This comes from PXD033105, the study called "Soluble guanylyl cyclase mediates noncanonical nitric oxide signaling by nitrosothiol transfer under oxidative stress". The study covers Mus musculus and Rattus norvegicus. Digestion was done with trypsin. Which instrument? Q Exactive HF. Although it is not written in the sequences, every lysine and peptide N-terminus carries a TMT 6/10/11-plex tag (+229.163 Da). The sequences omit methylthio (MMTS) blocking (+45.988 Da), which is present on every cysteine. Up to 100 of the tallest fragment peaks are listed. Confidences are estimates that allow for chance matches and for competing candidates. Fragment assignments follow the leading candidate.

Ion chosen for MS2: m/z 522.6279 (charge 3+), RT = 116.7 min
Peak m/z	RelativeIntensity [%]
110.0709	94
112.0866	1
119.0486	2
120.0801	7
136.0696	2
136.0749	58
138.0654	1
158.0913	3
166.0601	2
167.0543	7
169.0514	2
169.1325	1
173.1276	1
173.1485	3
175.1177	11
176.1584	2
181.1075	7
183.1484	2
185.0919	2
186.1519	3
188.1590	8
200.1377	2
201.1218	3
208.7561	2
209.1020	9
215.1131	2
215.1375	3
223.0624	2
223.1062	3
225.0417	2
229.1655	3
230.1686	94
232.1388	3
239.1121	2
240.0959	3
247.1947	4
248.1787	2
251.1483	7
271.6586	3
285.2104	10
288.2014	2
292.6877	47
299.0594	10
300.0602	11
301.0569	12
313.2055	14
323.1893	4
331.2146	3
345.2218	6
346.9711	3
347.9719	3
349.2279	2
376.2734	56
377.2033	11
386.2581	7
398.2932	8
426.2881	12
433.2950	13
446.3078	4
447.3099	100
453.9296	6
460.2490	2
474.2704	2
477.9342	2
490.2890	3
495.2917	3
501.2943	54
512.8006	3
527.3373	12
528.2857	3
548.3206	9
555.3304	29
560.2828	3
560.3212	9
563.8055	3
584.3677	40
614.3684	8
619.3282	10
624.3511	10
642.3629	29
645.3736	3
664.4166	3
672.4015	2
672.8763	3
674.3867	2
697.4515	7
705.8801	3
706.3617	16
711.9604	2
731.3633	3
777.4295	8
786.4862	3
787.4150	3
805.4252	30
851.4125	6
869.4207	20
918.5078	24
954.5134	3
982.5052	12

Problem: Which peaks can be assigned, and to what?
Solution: y1 +K = 376.2734; y2 +A = 447.3099; y3 +H = 584.3677; y3(2+) = 292.6877; y4 +L = 697.4515; y4(2+) = 349.2279; b1 +M[+15.9949] = 377.2033; b2 +L = 490.2890; b3 +E = 619.3282; b4 +S = 706.3617; b5 +Y = 869.4207; b6 +L = 982.5052; b7(2+) +H = 560.2828; b2-CH4SO = 426.2881; b3-CH4SO = 555.3304; b4-CH4SO = 642.3629; b5-CH4SO = 805.4252; b5-H2O = 851.4125; b6-CH4SO = 918.5078; a6 = 954.5134; precursor-CH4SO(3+) = 501.2943; int. HA-CO = 181.1075; int. HA = 209.1020; int. LH = 251.1483; imm H = 110.0709; imm Y = 136.0749; intact tag = 230.1686

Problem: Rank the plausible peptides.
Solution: M[+15.9949]LESYLHAK [0.99]

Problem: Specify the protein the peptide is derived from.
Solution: Histone-arginine methyltransferase CARM1 (Carm1, Q9WVG6, Mus musculus), residues 269 to 277; the same sequence is also encoded elsewhere (other genes: 1).